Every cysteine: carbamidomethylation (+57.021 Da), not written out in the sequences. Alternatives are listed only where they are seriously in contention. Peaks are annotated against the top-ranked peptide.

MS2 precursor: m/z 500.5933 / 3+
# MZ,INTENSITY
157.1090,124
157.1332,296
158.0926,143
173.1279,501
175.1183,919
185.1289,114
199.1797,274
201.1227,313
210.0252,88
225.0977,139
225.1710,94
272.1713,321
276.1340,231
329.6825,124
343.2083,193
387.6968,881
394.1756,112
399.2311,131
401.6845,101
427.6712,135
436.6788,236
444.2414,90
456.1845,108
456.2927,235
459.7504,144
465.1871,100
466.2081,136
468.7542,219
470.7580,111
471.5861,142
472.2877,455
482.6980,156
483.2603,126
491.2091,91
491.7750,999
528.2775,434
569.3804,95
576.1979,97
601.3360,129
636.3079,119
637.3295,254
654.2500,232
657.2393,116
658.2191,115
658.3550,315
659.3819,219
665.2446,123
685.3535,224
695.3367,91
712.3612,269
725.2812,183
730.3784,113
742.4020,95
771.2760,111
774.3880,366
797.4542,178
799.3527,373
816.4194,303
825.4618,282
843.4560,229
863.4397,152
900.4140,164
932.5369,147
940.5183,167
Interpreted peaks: y1 175.1183, y4 456.2927, y5 569.3804, y8 932.5369, y14³⁺ 471.5861, b9²⁺ 401.6845, b10²⁺ 466.2081, y1-H2O 157.1090, y1-NH3 158.0926
What it could be:
  SGAGSHAPHELPAIR (0.90)
Precursor mass error: -4.0 ppm; Backbone bonds with an ion: 6 of 14; Neutral mass: 1498.758 Da; Order not fixed by the main ion series: G2-A7, P8-H9, P12-I14
Likely interfering peptide: RLEEPSLR/2 at m/z 500.28, with y4 472.2877, b4 528.2775, y5 601.3360, b6 712.3612, y6 730.3784, y7 843.4560

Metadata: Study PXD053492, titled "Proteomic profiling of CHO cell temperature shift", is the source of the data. The biological source of the sample is Cricetulus griseus. Experimental condition: strain: CHO-K1 (monoclonal antibody producing); material: cells; medium: SFM-II; treatment: temperature shift to 31 °C. Protease for the digest: trypsin. Mass spectrometer: Orbitrap Eclipse. Fragmentation method: HCD.